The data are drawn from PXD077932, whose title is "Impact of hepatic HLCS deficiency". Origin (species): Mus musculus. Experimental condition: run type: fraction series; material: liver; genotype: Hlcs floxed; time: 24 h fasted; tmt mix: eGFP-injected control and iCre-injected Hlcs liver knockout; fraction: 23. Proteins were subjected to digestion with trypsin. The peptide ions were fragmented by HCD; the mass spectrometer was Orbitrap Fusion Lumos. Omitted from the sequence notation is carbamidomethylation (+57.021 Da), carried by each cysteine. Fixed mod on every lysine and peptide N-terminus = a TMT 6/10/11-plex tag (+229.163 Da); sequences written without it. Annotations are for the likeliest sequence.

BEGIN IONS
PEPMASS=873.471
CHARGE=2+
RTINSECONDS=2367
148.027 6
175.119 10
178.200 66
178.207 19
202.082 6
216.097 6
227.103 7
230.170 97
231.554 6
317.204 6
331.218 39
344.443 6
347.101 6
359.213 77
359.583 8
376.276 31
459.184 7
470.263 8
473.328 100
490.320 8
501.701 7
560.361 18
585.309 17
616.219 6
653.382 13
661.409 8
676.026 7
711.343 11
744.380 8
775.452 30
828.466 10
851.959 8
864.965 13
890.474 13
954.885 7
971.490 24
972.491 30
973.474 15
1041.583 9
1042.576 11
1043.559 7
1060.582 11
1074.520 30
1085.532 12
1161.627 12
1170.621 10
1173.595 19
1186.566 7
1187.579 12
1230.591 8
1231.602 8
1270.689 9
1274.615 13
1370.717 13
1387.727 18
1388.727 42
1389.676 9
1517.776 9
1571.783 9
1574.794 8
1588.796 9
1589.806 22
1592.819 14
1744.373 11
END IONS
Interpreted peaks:
- y1, 376.28
- y2, 473.33
- y3, 560.36
- y4, 661.41
- y5, 775.45
- y6, 890.47
- y8, 1060.58
- y9, 1161.63
- y11, 1387.73
- b1, 359.21
- b3, 585.31
- b7, 971.49
- b8, 1085.53
- y8-H2O, 1042.58
- y8-NH3, 1043.56
- a1, 331.22
- p-NH3++, 864.97
- NT internal, 216.10
- PE internal, 227.10
- cleaved tag, 230.17
What it could be:
- EPETGLDNTSPK (prob. 99%)
Chemical formula: C69[13C]8H126N16[15N]2O27
Protein's organism: Mus musculus
Stretches of unproven order: P2-E3, G5-L6